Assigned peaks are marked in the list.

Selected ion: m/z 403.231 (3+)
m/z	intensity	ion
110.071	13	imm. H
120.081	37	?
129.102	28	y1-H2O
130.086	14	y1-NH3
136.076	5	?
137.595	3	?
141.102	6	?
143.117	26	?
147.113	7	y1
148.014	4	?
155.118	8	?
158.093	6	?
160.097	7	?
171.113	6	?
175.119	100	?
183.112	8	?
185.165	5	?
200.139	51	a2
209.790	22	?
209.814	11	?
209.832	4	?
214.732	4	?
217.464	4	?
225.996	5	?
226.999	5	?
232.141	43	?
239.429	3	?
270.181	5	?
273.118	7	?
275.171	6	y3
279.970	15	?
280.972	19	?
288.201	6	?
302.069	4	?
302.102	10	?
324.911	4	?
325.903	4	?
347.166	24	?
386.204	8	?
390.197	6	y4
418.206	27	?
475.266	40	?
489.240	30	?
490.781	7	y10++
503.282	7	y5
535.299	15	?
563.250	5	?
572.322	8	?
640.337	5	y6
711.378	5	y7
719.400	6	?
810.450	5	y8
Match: NIGIVAHIDAGK (prob. 99%)
Molecular formula: C53H90N16O16
Explained intensity: 22%
Precursor neutral mass: 1206.671 Da

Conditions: Conditions of this sample: organism: Liquorilactobacillus hordei; strain: TMW 1.1822; material: whole culture cells; treatment: none (single culture); time: 10 hour; medium: water kefir medium. Enzyme: trypsin. Precursors were fragmented using HCD; instrument: Q Exactive HF.